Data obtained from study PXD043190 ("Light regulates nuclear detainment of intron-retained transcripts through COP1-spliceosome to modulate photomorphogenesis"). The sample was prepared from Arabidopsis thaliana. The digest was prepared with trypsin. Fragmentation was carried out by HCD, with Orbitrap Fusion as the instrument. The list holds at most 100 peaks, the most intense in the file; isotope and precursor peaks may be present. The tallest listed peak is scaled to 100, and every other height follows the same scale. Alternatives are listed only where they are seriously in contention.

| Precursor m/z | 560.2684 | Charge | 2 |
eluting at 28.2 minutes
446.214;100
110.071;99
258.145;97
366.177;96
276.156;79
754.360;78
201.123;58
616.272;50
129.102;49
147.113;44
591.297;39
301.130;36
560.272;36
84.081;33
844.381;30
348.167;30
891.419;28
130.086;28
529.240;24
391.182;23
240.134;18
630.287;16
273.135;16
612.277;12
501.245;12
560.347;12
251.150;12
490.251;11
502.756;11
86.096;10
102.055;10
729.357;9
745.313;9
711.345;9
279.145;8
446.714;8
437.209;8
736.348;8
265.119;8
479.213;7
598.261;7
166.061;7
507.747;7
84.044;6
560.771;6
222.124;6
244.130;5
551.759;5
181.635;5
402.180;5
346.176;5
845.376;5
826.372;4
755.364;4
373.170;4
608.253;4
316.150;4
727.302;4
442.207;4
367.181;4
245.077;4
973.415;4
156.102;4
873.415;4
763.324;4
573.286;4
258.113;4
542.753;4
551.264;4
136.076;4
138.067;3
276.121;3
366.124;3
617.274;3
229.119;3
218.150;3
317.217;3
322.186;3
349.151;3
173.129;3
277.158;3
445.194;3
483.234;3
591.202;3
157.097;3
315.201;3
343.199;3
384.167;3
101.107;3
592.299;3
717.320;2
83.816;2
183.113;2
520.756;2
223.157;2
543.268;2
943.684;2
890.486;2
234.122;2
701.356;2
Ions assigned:
147.113 y_1 +K
276.156 y_2 +E
391.182 y_3 +D
490.251 y_4 +V
591.297 y_5 +T
754.360 y_6 +Y
891.419 y_7 +H
446.214 y_7(2+)
502.756 y_8(2+) +I
229.119 b_2 +DI
366.177 b_3 +H
529.240 b_4 +Y
630.287 b_5 +T
729.357 b_6 +V
844.381 b_7 +D
129.102 y_1-18
130.086 y_1-17
258.145 y_2-18
373.170 y_3-18
573.286 y_5-18
736.348 y_6-18
873.415 y_7-18
437.209 y_7-18(2+)
348.167 b_3-18
612.277 b_5-18
711.345 b_6-18
826.372 b_7-18
201.123 a_2
501.245 a_4
551.264 p-18(2+)
551.759 p-17(2+)
560.272 p(2+)
223.157 internal-IH-28
245.077 internal-DE
251.150 internal-IH
265.119 internal-YT
273.135 internal-HY-28
301.130 internal-HY
316.150 internal-TVD
384.167 internal-HYT-18
402.180 internal-HYT
445.194 internal-TVDE
479.213 internal-YTVD
84.044 immonium E-18
84.081 immonium K-17
86.096 immonium L/I
101.107 immonium K
102.055 immonium E
110.071 immonium H
136.076 immonium Y
277.158 y_2 M+1
367.181 b_3 M+1
446.714 y_7(2+) M+1
560.771 p(2+) M+1
592.299 y_5 M+1
755.364 y_6 M+1
Assignment: DIHYTVDEK [99%]
Mods: none
Formula: C49H74N12O18
Matched intensity: 84%
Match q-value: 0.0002
Order not shown by the fragments: none